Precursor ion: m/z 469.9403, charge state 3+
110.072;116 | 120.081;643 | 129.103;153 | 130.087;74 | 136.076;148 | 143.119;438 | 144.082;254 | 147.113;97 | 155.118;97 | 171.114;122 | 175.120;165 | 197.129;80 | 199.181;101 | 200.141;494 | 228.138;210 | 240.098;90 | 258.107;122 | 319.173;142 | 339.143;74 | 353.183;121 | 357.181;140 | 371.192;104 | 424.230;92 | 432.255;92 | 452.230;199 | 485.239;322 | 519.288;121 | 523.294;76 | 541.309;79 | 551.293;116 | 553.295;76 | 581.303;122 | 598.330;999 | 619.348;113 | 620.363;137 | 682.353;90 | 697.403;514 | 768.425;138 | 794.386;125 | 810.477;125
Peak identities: 598.330: b5 | 697.403: y7 | 200.141: a2 | 485.239: b4 | 228.138: b2 | 129.103: y1-H2O | 357.181: b3 | 810.477: b7 | 581.303: b5-NH3 | 353.183: internal LEQ-H2O | 110.072: Imm-H | 371.192: internal LEQ | 147.113: y1 | 541.309: y5 | 523.294: y5-H2O | 130.087: y1-NH3 | 339.143: internal GGSH
Interpretation: (+57.02)-GLEQLLVGGSHLK
Match probability: 70%
Could also be: GLE(+57.02)QLLVGGSHLK - 20%
Too few site-determining ions to place the modification firmly.
Source protein: Collagen alpha-1(VI) chain (COL6A1, P12109)
Position in protein: 136-148
Taxon: Homo sapiens

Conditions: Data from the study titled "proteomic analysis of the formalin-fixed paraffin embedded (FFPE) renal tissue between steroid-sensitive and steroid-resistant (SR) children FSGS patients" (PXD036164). The material is from Homo sapiens. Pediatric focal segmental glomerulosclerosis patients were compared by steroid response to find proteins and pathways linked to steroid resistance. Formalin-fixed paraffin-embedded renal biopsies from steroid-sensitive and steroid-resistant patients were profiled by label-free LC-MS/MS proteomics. Digestion of the proteins employed trypsin. The measurements used Q Exactive HF as the mass spectrometer and HCD for fragmentation.